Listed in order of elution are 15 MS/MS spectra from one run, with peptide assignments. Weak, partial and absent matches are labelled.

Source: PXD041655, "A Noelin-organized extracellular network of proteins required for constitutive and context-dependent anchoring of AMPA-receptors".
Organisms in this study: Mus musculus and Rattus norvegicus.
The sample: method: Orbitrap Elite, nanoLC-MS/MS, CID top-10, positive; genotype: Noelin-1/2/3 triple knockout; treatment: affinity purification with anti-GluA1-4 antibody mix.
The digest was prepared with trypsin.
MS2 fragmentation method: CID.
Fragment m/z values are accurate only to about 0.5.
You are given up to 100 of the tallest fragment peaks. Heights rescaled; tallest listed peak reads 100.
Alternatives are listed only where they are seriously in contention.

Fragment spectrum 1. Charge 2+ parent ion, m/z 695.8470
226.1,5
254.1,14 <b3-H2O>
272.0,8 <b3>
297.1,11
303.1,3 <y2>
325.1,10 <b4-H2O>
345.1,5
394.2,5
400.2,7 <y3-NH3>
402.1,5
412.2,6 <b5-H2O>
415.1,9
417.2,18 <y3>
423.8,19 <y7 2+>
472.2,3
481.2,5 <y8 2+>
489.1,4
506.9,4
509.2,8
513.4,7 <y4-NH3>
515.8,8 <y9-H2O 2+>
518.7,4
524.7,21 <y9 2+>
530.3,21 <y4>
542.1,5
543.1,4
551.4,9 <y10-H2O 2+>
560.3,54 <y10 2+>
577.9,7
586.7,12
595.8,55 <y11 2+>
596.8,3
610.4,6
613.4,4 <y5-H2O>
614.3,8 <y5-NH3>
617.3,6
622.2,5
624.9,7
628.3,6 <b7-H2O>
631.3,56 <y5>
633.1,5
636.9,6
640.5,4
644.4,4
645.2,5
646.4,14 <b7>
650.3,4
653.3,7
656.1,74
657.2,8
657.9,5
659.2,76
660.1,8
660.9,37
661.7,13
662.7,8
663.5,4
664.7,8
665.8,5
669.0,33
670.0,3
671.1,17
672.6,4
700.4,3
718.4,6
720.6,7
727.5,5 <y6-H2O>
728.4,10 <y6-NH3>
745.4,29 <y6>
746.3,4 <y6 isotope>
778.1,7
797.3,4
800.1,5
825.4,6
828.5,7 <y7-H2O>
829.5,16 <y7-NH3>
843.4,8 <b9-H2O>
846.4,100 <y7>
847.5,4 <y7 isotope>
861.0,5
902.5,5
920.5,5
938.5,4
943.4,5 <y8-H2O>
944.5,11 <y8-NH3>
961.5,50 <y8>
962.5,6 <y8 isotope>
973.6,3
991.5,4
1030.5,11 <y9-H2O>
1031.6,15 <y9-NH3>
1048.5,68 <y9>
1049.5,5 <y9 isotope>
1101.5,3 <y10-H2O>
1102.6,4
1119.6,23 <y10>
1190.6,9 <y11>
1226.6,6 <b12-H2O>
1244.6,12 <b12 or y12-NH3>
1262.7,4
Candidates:
1) EAAASN[+0.9840]TNTLNRK (99%)
Mods: deamidation on N6 | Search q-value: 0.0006

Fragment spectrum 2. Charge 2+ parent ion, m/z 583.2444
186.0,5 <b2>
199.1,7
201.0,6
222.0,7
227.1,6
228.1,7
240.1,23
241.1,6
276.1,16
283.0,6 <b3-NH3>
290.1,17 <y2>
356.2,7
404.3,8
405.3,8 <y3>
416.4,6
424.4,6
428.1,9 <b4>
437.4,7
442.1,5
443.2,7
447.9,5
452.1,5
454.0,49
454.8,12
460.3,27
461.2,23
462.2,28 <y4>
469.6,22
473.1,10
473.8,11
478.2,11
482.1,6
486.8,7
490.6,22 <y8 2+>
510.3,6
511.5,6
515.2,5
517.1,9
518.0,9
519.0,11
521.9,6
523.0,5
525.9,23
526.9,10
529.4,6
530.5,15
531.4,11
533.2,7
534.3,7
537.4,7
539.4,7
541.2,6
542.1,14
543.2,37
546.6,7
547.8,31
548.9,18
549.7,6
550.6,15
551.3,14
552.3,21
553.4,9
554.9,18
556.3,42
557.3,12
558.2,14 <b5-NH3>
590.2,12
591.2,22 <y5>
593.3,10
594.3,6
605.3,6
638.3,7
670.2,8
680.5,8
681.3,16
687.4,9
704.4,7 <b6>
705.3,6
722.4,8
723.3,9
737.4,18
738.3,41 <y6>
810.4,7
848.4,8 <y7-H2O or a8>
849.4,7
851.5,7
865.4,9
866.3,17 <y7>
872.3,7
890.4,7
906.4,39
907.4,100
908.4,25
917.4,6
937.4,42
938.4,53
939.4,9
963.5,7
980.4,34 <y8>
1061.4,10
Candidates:
1) NANQFEGN[+0.9840]DR (90%)
Mods: deamidation on N8 | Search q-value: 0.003

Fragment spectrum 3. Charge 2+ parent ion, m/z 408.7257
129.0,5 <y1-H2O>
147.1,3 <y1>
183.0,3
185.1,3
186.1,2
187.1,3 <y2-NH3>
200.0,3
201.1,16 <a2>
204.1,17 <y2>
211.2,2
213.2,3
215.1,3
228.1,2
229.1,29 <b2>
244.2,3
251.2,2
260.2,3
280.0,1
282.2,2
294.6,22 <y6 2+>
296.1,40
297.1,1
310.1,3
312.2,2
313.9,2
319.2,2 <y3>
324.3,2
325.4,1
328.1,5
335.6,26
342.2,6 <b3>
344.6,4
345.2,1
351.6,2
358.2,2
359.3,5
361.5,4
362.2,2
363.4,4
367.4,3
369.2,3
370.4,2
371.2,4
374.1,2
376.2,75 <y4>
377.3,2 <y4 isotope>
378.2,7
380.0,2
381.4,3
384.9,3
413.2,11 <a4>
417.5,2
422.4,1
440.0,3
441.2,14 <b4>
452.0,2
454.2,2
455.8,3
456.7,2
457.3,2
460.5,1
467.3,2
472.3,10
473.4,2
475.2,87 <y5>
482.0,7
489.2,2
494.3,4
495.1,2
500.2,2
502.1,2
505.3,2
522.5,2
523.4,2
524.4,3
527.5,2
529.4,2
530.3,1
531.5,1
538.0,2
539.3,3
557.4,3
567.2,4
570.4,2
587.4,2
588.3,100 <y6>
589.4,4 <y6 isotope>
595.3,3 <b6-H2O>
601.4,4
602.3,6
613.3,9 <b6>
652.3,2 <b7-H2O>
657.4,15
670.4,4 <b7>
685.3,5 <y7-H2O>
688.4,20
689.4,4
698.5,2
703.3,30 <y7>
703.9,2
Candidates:
1) LS[+27.9949]IVGDGK (90%)
Mods: formylation on S2 | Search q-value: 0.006

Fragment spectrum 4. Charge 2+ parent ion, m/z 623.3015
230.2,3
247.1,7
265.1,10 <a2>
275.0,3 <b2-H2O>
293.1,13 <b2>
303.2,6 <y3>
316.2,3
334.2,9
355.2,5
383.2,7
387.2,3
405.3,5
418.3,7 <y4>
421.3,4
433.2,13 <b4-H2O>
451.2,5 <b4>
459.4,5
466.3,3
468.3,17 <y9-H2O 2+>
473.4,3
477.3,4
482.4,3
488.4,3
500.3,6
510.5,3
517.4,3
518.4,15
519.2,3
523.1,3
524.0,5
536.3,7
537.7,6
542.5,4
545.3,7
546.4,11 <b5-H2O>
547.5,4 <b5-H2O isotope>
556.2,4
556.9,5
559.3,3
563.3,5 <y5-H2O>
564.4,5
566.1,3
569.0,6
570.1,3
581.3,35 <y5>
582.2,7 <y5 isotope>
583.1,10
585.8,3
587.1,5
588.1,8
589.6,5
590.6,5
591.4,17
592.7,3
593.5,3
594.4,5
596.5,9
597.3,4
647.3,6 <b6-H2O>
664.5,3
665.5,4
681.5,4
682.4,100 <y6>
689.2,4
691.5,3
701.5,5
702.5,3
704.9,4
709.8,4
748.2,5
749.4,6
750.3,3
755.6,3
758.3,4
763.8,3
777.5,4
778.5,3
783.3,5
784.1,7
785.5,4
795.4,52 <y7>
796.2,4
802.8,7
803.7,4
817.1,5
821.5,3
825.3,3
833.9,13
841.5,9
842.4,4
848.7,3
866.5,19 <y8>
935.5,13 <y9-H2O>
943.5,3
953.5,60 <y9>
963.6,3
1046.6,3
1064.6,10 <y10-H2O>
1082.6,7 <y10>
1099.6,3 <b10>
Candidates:
1) YT[+27.9949]SALTYDGVK (80%)
2) [+27.9949]-YTSALTYDGVK (10%)

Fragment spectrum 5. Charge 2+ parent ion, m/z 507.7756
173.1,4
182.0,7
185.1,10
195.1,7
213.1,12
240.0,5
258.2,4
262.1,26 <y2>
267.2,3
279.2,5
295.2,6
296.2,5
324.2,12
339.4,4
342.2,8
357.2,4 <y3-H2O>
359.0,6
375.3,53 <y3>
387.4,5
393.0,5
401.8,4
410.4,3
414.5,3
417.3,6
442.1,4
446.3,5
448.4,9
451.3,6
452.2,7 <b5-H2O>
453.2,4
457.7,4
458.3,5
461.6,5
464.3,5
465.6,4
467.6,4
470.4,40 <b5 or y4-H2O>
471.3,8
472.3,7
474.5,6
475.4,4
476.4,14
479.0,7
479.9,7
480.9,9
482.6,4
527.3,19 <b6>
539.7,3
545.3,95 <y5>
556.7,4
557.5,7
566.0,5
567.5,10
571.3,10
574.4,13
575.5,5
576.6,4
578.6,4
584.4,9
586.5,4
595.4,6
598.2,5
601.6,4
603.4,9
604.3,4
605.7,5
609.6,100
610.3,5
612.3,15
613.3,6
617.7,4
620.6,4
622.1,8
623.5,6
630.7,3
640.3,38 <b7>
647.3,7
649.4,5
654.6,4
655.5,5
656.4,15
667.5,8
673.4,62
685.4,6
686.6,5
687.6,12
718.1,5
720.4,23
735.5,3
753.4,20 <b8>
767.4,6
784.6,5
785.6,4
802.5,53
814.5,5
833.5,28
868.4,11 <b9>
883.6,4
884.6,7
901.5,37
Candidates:
1) [+27.9949]-EAVAAGLLDK (85%)
2) none of these (15%)
Mods: formylation on the N-terminus | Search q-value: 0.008

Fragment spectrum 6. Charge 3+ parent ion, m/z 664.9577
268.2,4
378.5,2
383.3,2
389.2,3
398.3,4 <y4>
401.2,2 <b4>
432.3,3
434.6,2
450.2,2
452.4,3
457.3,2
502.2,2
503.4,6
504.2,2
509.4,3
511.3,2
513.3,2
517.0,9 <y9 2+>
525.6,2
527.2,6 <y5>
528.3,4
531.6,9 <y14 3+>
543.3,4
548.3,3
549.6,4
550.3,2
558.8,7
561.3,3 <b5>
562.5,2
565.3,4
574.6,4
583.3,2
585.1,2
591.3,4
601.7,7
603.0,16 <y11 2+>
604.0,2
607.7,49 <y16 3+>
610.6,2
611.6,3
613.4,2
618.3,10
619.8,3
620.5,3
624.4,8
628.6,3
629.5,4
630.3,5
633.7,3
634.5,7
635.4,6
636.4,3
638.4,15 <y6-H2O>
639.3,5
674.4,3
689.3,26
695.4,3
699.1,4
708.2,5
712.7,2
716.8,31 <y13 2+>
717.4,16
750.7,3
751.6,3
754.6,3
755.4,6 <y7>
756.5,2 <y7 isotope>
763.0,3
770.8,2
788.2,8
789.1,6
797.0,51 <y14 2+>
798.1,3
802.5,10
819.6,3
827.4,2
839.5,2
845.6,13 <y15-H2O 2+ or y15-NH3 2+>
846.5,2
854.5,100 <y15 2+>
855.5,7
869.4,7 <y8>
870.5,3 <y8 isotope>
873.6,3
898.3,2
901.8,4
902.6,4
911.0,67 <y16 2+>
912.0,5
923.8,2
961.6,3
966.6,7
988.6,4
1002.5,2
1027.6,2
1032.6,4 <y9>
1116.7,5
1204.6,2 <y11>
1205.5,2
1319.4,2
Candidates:
1) ATLDC[+57.0215]LN[+0.9840]GDYNVEEGHGK (90%)
Mods: carbamidomethylation on C5 and deamidation on N7 | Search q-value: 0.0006 | Species: Mus musculus

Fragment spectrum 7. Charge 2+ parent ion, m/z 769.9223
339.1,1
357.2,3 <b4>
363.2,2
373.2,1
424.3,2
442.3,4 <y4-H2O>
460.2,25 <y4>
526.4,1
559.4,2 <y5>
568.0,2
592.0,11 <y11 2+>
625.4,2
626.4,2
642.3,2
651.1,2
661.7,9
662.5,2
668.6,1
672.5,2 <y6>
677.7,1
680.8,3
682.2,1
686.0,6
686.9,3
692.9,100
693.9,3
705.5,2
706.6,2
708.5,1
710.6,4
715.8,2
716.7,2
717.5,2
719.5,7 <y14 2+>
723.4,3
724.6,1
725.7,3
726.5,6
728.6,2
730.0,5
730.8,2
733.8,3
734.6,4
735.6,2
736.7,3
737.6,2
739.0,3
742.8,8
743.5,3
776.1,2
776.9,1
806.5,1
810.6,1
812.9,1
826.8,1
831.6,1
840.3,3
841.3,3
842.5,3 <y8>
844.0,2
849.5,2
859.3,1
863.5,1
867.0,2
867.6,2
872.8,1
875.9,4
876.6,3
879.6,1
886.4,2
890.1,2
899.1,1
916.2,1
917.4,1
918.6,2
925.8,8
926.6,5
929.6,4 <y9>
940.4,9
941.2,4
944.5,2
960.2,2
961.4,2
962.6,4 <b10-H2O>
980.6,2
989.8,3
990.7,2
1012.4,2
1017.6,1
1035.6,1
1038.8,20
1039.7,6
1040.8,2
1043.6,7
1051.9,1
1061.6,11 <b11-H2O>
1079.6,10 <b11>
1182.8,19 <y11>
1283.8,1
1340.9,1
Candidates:
1) TPGTPK[+27.9949]SGILVPSEK (60%)
2) TPGTPKS[+27.9949]GILVPSEK (25%)
3) none of these (15%)

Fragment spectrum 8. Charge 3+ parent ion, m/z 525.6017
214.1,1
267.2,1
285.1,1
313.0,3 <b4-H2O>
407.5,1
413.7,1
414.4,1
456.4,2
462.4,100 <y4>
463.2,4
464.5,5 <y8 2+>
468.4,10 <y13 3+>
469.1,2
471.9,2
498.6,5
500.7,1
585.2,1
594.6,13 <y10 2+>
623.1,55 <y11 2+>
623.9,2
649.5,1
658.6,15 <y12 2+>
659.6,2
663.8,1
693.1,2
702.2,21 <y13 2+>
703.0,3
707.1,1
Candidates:
1) GS[+27.9949]SAGFLTLHNAFPK (45%)
2) [+27.9949]-GSSAGFLTLHNAFPK (35%)
3) GSS[+27.9949]AGFLTLHNAFPK (5%)

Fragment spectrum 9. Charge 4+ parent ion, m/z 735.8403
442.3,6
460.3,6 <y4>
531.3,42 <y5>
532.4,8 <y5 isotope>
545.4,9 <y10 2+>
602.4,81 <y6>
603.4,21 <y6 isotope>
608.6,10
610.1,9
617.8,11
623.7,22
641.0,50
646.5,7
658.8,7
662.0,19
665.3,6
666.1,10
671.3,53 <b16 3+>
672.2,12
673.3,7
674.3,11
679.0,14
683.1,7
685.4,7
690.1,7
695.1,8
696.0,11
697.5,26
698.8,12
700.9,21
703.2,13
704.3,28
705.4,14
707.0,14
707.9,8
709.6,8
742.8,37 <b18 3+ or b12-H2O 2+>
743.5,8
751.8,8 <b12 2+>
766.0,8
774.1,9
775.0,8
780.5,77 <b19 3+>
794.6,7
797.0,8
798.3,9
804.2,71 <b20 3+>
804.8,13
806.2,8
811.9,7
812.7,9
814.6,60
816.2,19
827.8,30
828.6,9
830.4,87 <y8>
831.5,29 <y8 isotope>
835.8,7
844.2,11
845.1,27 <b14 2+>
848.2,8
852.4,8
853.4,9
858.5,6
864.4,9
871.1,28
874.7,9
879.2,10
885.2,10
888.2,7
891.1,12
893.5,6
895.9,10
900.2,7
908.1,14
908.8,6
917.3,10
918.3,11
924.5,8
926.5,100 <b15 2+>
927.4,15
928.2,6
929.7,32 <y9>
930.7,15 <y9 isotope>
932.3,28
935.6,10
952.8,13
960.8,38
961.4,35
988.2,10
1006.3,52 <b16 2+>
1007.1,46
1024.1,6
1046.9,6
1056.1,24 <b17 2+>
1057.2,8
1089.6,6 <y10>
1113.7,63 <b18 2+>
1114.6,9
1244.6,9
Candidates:
1) KN[+0.9840]HEMLEGNERYEGYC[+57.0215]VDLAAEIAK (45%)
2) KNHEMLEGN[+0.9840]ERYEGYC[+57.0215]VDLAAEIAK (30%)
3) KNHEMLEGNER[+0.9840]YEGYC[+57.0215]VDLAAEIAK (10%)

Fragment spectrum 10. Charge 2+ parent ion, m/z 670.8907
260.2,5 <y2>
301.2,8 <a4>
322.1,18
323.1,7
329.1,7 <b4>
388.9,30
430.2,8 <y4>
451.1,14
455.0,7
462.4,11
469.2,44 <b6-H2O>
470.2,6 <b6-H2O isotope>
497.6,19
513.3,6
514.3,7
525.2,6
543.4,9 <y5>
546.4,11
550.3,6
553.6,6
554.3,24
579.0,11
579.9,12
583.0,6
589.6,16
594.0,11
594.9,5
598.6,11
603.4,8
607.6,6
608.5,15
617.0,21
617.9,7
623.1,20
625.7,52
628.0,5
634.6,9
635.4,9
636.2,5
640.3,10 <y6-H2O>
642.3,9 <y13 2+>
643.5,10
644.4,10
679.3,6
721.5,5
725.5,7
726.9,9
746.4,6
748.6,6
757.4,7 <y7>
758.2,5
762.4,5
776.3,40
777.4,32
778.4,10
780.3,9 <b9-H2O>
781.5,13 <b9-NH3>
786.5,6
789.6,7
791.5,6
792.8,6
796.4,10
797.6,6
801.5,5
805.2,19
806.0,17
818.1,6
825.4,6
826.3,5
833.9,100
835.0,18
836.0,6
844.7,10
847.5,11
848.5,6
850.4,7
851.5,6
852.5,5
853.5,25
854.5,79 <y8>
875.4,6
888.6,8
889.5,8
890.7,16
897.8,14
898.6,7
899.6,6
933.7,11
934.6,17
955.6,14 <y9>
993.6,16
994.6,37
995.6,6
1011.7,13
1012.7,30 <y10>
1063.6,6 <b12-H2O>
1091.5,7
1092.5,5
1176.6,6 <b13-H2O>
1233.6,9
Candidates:
1) GSALGTPVN[+0.9840]LAVLK (98%)
Mods: deamidation on N9 | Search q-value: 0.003

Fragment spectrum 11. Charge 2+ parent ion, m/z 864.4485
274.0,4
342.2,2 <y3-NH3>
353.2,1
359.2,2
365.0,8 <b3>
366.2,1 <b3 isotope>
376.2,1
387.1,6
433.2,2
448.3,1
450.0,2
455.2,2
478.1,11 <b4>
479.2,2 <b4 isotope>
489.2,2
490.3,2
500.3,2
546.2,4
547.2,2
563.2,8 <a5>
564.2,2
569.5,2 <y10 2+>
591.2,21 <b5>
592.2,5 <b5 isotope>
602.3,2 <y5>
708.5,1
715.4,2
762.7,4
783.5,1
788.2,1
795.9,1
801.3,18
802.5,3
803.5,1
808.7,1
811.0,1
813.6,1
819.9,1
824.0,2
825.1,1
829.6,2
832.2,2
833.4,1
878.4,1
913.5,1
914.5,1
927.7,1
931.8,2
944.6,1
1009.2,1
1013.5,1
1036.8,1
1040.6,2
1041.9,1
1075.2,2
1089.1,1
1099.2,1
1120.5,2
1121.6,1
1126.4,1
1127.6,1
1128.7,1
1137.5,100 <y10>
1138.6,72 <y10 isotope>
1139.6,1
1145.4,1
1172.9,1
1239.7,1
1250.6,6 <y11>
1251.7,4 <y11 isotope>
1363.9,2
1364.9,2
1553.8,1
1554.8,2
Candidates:
1) GFC[+57.0215]LIPQQS[-18.0106]INEAIR (80%)
2) none of these (20%)

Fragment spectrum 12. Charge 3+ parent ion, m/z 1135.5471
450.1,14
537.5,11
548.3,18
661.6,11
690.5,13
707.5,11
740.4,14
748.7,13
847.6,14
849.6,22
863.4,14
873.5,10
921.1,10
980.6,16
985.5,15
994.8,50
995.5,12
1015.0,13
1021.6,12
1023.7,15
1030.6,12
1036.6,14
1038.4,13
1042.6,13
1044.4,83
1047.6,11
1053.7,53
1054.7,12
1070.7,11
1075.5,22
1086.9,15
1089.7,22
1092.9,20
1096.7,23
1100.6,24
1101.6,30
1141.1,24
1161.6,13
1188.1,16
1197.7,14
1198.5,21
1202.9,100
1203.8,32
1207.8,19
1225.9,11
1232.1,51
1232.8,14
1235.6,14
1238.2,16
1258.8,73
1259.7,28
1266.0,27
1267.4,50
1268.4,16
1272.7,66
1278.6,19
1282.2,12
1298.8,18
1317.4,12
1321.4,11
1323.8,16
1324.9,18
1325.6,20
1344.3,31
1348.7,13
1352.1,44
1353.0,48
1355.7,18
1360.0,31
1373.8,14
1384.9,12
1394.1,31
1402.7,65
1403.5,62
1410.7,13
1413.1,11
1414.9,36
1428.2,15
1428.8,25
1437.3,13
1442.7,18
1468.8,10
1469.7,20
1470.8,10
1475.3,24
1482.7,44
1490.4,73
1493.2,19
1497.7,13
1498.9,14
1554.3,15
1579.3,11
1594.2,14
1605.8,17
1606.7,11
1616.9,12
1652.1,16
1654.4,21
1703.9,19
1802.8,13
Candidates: no reliable match

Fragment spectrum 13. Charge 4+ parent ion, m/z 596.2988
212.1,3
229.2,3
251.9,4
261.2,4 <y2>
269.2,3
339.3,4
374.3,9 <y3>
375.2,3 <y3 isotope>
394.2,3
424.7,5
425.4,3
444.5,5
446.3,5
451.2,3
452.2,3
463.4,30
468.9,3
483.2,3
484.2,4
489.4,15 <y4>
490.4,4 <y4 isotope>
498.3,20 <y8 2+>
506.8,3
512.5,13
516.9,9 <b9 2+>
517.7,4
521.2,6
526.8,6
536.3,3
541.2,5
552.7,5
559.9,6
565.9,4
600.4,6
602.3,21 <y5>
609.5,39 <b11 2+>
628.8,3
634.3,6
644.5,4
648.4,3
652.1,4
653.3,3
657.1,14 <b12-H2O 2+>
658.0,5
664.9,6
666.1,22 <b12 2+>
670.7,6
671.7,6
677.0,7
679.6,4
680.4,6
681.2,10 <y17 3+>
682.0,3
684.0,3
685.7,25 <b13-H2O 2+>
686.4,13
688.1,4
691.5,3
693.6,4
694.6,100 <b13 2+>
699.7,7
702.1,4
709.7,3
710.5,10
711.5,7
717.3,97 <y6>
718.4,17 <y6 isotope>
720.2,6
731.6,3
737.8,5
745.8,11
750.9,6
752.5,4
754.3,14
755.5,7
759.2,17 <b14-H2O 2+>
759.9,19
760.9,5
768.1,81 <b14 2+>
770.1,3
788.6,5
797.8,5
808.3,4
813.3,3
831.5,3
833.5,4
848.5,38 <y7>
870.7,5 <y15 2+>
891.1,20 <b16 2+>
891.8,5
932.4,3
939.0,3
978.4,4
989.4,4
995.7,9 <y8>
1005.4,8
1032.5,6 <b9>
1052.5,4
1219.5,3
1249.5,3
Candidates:
1) N[+0.9840]GIGYHYILANLGFMDIDLNK (95%)
Mods: deamidation on N1 | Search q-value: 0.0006

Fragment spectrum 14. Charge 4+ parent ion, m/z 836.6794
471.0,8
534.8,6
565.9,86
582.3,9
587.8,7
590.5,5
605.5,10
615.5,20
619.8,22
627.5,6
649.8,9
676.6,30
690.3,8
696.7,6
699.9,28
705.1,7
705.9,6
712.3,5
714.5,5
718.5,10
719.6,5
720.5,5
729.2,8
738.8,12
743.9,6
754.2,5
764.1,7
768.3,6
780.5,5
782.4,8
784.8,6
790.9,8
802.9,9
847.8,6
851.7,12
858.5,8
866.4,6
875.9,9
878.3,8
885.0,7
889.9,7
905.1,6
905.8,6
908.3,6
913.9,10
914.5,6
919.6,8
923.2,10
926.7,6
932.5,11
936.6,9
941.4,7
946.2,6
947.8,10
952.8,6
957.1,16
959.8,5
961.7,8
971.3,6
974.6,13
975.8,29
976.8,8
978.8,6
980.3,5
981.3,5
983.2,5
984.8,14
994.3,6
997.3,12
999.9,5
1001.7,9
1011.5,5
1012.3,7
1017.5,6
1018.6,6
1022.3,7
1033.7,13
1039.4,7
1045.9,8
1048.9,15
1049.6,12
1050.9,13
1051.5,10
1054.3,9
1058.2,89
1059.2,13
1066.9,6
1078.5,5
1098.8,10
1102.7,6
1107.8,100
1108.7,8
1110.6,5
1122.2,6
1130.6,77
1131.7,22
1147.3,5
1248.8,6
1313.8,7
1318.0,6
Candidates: unidentified

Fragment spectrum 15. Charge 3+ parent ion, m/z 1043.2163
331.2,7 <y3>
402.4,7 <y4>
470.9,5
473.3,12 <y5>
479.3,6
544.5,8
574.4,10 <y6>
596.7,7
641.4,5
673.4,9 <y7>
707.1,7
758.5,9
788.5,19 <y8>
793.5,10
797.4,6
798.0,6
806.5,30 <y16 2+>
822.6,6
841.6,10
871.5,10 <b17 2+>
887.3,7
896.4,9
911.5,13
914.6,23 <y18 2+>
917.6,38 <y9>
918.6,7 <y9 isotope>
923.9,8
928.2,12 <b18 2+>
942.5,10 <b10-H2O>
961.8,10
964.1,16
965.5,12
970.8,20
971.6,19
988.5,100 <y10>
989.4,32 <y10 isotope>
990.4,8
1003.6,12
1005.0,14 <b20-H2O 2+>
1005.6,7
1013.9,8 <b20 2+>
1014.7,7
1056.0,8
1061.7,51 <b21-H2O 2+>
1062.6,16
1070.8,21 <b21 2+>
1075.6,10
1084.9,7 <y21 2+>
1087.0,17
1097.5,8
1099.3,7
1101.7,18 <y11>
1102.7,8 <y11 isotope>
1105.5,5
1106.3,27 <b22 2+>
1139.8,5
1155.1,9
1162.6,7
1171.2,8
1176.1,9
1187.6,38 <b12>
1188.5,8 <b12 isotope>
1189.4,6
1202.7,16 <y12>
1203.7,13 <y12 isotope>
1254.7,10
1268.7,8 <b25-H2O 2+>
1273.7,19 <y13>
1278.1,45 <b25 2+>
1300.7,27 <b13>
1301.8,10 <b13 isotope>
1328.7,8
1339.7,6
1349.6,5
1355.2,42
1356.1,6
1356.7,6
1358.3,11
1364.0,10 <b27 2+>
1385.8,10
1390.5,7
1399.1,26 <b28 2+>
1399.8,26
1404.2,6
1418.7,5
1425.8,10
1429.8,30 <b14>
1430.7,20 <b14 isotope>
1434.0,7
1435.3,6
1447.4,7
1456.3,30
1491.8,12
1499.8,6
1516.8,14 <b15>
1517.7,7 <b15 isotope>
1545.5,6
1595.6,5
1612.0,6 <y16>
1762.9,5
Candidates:
1) LS[+27.9949]NVSSSGSINLLESPQLATLAEDVTAALAK (15%)
2) LSNVS[+27.9949]SSGSINLLESPQLATLAEDVTAALAK (15%)
3) LSNVSS[+27.9949]SGSINLLESPQLATLAEDVTAALAK (15%)
4) LSNVSSS[+27.9949]GSINLLESPQLATLAEDVTAALAK (15%)
5) none of these (40%)